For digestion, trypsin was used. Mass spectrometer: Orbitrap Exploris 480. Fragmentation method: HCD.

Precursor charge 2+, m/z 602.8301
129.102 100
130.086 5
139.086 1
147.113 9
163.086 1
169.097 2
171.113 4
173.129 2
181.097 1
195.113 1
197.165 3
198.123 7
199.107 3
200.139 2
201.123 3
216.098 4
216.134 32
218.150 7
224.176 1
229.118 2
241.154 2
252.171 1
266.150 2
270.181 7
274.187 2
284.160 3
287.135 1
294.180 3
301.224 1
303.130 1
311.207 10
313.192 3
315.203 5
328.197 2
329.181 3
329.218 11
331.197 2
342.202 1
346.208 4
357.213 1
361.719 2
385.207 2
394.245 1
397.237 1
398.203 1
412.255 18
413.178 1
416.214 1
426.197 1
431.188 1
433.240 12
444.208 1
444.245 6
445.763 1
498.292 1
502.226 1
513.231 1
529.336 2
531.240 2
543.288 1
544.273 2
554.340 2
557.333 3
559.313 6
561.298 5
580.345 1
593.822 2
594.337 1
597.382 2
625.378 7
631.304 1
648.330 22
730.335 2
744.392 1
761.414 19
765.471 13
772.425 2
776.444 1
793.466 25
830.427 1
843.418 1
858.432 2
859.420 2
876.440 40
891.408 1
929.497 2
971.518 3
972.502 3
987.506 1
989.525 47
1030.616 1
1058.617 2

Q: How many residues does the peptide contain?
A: Residue count: 11.

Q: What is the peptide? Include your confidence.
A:
  SKLDLSQSQAK, confident, 99%

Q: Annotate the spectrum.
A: y1-H2O = 129.10 | y9 = 989.53 | y8 = 876.44 | b2 = 216.13 | y6 = 648.33 | y7 = 761.41 | y4 = 433.24 | b3 = 329.22 | b3-H2O = 311.21 | y1 = 147.11 | y2 = 218.15 | b2-H2O = 198.12 | y10++ = 559.31 | b4 = 444.25 | y1-NH3 = 130.09 | y5 = 561.30 | y3 = 346.21 | int SQ = 216.10 | y2-NH3 = 201.12 | y3-NH3 = 329.18 | y9-H2O = 971.52 | b5 = 557.33 | b2-NH3 = 199.11 | y9-NH3 = 972.50 | y5-NH3 = 544.27 | y8-NH3 = 859.42 | y3-H2O = 328.20 | int LD = 229.12 | parent-H2O++ = 593.82 | b7 = 772.43 | a5 = 529.34 | y8-H2O = 858.43 | y2-H2O = 200.14 | int DLSQ = 444.21 | int SQA = 287.14 | a3 = 301.22 | int SQSQ = 431.19 | y4-NH3 = 416.21 | y5-H2O = 543.29 | b9 = 987.51 | int LDL = 342.20 | y7-NH3 = 744.39 | int KLD = 357.21 | y6-NH3 = 631.30 | int SQS = 303.13
Probably co-isolated: RVVAQAPAPPAK (2+), giving y3 = 315.20 | y4 = 412.26 | b5 = 554.34 | y6 = 580.35 | b6 = 625.38 | b8 = 793.47